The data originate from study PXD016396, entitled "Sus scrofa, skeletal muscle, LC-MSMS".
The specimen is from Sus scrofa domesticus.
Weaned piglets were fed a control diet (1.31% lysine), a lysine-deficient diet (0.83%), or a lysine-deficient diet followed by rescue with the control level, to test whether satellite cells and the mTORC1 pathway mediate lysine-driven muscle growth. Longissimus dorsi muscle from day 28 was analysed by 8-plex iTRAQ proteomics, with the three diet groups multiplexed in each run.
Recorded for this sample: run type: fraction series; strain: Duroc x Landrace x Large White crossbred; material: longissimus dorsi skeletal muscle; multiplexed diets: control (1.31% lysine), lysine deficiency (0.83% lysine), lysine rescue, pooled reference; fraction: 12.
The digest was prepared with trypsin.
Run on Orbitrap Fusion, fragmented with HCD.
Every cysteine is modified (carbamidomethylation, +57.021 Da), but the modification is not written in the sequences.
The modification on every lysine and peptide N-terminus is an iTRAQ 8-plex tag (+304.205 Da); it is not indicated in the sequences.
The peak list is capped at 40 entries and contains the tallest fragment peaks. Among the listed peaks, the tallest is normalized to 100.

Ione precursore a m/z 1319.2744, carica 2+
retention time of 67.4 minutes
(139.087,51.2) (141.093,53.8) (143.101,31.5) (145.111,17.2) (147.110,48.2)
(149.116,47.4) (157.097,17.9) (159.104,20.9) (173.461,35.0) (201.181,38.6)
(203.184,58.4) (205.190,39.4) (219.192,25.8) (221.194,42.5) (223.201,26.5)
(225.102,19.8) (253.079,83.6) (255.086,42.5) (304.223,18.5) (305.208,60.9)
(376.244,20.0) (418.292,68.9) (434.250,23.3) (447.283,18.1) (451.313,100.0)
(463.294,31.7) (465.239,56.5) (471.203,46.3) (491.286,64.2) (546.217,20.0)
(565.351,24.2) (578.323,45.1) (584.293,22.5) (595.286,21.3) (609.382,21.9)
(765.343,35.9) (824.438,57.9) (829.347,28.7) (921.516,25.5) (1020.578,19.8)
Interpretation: IYQDPQVM(ox)LAPLISIALK - possible
Observed mass: 2636.534 Da
Annotation:
451.313  y1
418.292  b1
824.438  b4
921.516  b5
1020.578  y16-NH3²⁺